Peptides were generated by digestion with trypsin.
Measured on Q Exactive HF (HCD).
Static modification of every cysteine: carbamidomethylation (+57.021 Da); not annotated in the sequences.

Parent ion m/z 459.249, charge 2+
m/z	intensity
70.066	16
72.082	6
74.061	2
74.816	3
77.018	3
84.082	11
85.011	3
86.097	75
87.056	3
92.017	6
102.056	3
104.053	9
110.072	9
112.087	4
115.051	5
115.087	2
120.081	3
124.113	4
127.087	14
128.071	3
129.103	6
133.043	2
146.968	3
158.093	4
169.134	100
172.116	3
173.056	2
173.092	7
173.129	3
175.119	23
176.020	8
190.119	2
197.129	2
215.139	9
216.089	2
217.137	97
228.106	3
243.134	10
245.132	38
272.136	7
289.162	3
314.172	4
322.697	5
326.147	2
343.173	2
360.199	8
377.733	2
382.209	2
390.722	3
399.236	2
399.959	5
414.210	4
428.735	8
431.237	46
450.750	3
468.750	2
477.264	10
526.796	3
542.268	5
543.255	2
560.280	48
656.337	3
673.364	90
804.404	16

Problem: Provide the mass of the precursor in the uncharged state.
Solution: Result 916.483 Da; calc: (m/z − 1.00728) × 2.

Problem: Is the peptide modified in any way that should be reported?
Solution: No.

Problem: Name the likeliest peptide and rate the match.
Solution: LMLEAANR (99%)

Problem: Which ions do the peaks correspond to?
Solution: y1 at 175.119; y2 at 289.162; y3 at 360.199; y4 at 431.237; y5 at 560.280; y6 at 673.364; y7 at 804.404; b2 at 245.132; y1-NH3 at 158.093; y2-NH3 at 272.136; y3-NH3 at 343.173; y4-NH3 at 414.210; y5-H2O at 542.268; y5-NH3 at 543.255; y6-NH3 at 656.337; a2 at 217.137; LE-CO internal at 215.139; LE internal at 243.134; LEA internal at 314.172; Imm-L/I at 86.097; Imm-N at 87.056; Imm-E at 102.056; Imm-M at 104.053; Imm-R-NH3 at 112.087

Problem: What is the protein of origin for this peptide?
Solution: Putative Ubiquinone/menaquinone biosynthesis methyltransferase UbiE (NITINOP_1526, A0A0S4KR78), residues 256 to 263.

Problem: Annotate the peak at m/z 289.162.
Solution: The ion observed at m/z 289.162 is y2. It represents the last 2 residues (NR), charge 1+.